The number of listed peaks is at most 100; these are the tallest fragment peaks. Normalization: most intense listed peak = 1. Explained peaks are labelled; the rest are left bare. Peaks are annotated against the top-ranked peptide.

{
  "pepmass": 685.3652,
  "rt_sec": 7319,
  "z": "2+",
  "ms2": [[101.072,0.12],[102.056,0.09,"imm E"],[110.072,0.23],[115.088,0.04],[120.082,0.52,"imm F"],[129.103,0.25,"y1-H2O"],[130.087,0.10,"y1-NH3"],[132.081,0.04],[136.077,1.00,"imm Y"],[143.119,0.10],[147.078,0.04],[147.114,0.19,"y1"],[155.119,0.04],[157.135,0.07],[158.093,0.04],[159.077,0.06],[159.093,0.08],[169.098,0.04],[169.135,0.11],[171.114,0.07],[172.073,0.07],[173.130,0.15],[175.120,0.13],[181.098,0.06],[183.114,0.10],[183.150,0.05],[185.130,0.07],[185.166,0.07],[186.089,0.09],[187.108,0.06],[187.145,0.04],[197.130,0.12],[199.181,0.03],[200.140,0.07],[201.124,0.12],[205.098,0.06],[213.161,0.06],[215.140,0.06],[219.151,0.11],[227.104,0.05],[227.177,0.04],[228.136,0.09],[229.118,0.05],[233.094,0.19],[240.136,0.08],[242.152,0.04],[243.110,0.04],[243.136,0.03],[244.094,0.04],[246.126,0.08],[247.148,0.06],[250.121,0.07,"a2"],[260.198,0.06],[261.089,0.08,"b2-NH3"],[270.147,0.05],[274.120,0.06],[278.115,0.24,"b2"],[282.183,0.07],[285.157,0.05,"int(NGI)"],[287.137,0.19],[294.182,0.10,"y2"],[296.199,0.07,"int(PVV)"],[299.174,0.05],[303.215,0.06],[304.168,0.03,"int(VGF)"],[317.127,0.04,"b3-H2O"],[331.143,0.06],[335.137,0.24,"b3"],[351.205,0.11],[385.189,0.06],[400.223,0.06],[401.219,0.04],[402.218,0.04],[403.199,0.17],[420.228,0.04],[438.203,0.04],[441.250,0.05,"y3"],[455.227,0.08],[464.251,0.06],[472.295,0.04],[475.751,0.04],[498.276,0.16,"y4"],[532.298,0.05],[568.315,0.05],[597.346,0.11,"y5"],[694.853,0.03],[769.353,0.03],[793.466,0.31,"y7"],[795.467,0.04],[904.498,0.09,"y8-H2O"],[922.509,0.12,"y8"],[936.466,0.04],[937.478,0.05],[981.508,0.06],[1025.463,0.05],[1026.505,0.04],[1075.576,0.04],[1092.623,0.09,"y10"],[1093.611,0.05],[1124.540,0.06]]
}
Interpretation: YNGIEPVVGFFK (prob. 0.99)
Elemental formula: C67H96N14O17
Mass error: +5.9 ppm
Explained intensity: 43%
Backbone bonds with an ion: 9 of 11
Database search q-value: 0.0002
Protein match: Nuclear control of ATPase protein 2 (CAALFM_C303510CA, A0A1D8PJP3)
Organism: Candida albicans
Order taken from the database: Y1-N2, P6-V7

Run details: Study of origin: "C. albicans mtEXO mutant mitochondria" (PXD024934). Sampled organism(s): Candida albicans. Conditions of this sample: material: isolated mitochondria; extract: FASP trypsin digest. Digestion of the proteins employed trypsin. Instrument: LTQ Orbitrap Elite, HCD.